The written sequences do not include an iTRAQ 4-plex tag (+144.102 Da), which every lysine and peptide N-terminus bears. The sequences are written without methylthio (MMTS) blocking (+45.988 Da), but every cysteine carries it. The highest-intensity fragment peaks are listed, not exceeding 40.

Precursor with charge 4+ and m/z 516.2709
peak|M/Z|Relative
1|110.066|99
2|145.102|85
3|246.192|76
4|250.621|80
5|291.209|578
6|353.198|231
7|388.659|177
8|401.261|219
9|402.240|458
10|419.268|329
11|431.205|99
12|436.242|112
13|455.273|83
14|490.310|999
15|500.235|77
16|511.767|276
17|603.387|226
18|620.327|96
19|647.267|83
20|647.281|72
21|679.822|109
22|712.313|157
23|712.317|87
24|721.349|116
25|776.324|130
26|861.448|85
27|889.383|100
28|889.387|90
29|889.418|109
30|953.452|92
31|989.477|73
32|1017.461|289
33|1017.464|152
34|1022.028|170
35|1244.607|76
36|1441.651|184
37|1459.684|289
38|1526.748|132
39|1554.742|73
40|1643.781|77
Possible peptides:
#1 AHM(ox)M(ox)EIQINGGTIAQK, probability 99%
PTMs: oxidation on M3 and oxidation on M4
Theoretical neutral mass: 2061.0591 Da
Bond coverage: 11 of 15
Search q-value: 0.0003
Residues the ladder does not order: A1-H2, I8-N9, Q15-K16
Assigned peaks:
* 250.621 = b3++
* 353.198 = b2
* 388.659 = b5++
* 401.261 = y2-H2O
* 402.240 = y2-NH3
* 419.268 = y2
* 436.242 = b3-CH4SO
* 490.310 = y3
* 500.235 = b3
* 511.767 = p-H2O++++
* 603.387 = y4
* 647.281 = b4
* 679.822 = b11++
* 712.317 = b5-CH4SO
* 721.349 = b12-H2O++
* 776.324 = b5
* 889.418 = b6
* 1017.461 = b7
* 1244.607 = b9
* 1441.651 = b12-H2O
* 1459.684 = b12
* 1554.742 = b13-H2O
* 1643.781 = b14

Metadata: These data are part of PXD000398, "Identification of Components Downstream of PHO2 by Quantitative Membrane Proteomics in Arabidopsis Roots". This sample is of Arabidopsis thaliana origin. Proteolysis: trypsin. The mass spectrometer was TripleTOF 5600.